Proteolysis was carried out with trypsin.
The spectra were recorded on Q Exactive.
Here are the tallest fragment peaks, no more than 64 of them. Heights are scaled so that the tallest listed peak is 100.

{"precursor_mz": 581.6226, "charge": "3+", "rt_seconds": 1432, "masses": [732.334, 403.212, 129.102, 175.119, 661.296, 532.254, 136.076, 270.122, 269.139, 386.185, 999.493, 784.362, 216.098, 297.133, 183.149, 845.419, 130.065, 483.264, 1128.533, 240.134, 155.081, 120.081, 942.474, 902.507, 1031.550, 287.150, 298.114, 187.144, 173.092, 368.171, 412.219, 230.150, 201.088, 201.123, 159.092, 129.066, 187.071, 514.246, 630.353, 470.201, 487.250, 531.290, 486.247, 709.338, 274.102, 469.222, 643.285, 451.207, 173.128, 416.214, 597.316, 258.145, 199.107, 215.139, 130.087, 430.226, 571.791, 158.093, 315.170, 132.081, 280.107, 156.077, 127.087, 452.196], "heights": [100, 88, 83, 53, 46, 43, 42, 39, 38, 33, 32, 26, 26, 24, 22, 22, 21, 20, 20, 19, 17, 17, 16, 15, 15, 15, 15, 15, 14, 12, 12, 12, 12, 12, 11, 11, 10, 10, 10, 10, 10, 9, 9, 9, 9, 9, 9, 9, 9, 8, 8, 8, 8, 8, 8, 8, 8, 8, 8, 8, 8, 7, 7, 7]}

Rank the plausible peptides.
QWATKEGPIAEEPMR, probability 99%

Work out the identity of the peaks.
y1 (175.119), y3 (403.212), y4 (532.254), y5 (661.296), y6 (732.334), y7 (845.419), y8 (942.474), y9 (999.493), y10 (1128.533), b3 (386.185), y1-NH3 (158.093), y4-H2O (514.246), y5-H2O (643.285), b2-H2O (297.133), b3-H2O (368.171), b4-H2O (469.222), b4-NH3 (470.201), b5-H2O (597.316), b7-NH3 (784.362), a2 (287.150), int(GP-CO) (127.087), int(GP) (155.081), int(AT) (173.092), int(EG) (187.071), int(AE) (201.088), int(TK) (230.150), int(KE-H2O) (240.134), int(KE) (258.145), int(KEGP) (412.219), int(TKEG) (416.214), int(ATKE) (430.226), imm W (159.092)